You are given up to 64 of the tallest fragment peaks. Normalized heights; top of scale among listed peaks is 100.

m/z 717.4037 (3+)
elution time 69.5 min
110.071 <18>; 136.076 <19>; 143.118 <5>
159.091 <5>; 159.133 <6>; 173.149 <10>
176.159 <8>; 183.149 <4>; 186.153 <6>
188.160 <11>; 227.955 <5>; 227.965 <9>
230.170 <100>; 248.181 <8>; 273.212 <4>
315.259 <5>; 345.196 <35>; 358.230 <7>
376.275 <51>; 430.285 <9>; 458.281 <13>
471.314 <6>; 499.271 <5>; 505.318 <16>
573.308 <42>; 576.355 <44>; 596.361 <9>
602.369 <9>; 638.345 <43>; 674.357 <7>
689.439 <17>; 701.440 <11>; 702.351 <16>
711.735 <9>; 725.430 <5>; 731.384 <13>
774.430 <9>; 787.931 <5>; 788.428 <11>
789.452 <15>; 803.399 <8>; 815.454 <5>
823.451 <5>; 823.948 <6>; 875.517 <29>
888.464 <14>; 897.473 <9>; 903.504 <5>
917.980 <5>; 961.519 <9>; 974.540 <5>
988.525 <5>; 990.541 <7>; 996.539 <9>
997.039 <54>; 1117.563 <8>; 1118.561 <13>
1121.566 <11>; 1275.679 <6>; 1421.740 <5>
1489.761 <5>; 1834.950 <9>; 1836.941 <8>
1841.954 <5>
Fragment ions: 159.091 is W immonium; 230.170 is intact tag; 345.196 is b1; 376.275 is y1; 430.285 is a2; 458.281 is b2; 505.318 is y2; 573.308 is b3; 576.355 is y3; 638.345 is b7++; 674.357 is a4; 689.439 is y4; 702.351 is b4; 731.384 is b8++; 787.931 is b9++; 789.452 is y9++; 803.399 is b5; 823.451 is b10++; 823.948 is b10++ iso1; 875.517 is y5; 903.504 is y11++; 990.541 is y6; 1275.679 is b7
Proposed sequence: [TMT6plex]-DIDETK[TMT6plex]DWIAEK[TMT6plex]
Match confidence: firm
PTMs: a TMT 6/10/11-plex tag on the N-terminus, a TMT 6/10/11-plex tag on K6 and a TMT 6/10/11-plex tag on K12
Precursor mass error: +0.8 ppm
Matched intensity: 57%
Backbone bonds with an ion: 11 of 11
Protein match: Spectrin alpha chain (alpha-Spec, P13395)
Location: 1189-1200
Residues the ladder does not order: none

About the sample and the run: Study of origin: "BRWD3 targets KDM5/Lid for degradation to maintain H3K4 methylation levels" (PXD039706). This sample is of Drosophila melanogaster origin. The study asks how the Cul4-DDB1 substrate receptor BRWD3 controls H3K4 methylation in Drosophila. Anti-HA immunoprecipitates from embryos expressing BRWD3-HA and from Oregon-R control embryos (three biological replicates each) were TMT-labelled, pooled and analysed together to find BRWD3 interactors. Sample details: material: embryos; time: 18-24 h after egg laying; extract: anti-HA immunoprecipitation; mixed conditions: BRWD3-HA IP and Oregon-R control IP, 3 replicates each. Peptides were generated by digestion with trypsin. Instrument: Orbitrap Fusion, HCD.